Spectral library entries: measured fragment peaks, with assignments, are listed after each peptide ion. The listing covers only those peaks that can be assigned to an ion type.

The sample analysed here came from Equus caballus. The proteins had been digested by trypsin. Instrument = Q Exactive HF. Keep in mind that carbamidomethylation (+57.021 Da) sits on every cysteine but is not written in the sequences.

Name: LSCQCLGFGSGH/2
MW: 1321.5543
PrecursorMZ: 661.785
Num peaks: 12
133.043 57 imm C(cam)
156.077 100 y1
173.128 28 a2
183.113 17 b2-H2O
201.123 32 b2
213.099 24 y2
300.130 16 y3
357.151 32 y4
504.223 21 y5
561.241 63 y6
674.325 18 y7
834.356 17 y8
Assignment confidence: 0.99